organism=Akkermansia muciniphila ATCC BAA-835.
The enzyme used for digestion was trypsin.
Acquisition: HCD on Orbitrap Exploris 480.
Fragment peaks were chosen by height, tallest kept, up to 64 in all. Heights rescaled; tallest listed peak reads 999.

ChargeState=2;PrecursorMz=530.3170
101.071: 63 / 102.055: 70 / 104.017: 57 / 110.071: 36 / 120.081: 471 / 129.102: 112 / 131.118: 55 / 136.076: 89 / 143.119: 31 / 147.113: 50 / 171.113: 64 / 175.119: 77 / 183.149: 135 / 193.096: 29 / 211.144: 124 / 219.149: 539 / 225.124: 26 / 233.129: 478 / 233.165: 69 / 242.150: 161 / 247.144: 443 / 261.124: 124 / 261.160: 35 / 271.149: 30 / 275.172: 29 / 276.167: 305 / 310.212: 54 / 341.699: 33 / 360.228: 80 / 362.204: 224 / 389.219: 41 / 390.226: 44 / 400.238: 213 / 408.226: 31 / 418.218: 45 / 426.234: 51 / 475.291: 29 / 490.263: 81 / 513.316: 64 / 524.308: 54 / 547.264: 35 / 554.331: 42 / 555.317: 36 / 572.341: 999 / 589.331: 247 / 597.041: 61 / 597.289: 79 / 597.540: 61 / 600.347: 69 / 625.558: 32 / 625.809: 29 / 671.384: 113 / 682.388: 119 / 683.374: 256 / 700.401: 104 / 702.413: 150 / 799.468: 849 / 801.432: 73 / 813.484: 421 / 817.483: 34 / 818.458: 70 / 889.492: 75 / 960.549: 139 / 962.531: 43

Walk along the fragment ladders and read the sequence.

The precursor ion (m/z 530.3170, charge 2+) has a neutral mass of 1058.619 Da.

With water plus a proton (19.018) as the starting point, the y ladder from the C-terminus reads:
y1 147.113: +128.095 = K
y2 275.172: +128.059 = Q
y3 362.204: +87.032 = S
y4 475.291: +113.087 = L/I
y5 572.341: +97.050 = P
y6 700.401: +128.060 = Q
y7 813.484: +113.083 = L/I
y8 960.549: +147.065 = F
The whole peptide (MH+) lies 99.08 above the last y ion, matching V

b series from the N-terminal end, starting value H+ (1.007):
b2 247.144: +246.137 = possibly F + V
b3 360.228: +113.084 = L/I

Answer: the peptide is VFLQPISQK, with calculated mass 1058.612 Da. The ladders do not distinguish L from I.

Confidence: 99%
Peak annotations: 147.113 (y1+), 275.172 (y2+), 362.204 (y3+), 475.291 (y4+), 572.341 (y5+), 700.401 (y6+), 813.484 (y7+), 960.549 (y8+), 247.144 (b2+), 360.228 (b3+), 129.102 (y1-H2O+), 554.331 (y5-H2O+), 555.317 (y5-NH3+), 682.388 (y6-H2O+), 683.374 (y6-NH3+), 341.699 (y6-H2O++), 219.149 (a2+), 183.149 (internal-PI-CO), 211.144 (internal-PI), 233.165 (internal-FL-CO), 242.150 (internal-LQ), 261.160 (internal-FL), 389.219 (internal-FLQ), 426.234 (internal-QPIS), 101.071 (Imm-Q), 120.081 (Imm-F)